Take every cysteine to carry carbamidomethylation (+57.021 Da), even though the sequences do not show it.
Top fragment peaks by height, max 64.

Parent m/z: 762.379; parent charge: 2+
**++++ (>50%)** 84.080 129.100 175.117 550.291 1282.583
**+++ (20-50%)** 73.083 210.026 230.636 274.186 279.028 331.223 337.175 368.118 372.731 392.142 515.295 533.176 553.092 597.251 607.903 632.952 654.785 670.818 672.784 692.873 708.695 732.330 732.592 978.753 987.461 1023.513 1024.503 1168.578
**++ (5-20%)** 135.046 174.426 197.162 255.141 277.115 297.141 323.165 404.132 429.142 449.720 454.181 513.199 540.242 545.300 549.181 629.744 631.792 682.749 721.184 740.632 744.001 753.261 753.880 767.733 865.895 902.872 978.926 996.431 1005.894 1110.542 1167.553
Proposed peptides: {"KLDSGGSLTDFEVR": 0.90}
Chemical formula: C65H106N18O24
Calculated monoisotopic mass: 1522.7627 Da
Cleavages seen: 7 of 13
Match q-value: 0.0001
Order not fixed by the main ion series: K1-L2, S4-G5, G6-S7, L8-D10, F11-E12
Interpreted peaks:
immonium K-NH3: 84.080
y(1): 175.117
y(2): 274.186
b(7) 2+: 323.165
y(4): 550.291
precursor-NH3 2+: 753.880
y(9): 1023.513
y(11): 1167.553
y(12): 1282.583

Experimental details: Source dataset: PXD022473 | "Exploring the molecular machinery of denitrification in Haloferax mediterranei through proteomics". Sample from Haloferax mediterranei ATCC 33500. Enzymatic digestion was performed using trypsin. The spectra were recorded with CID fragmentation.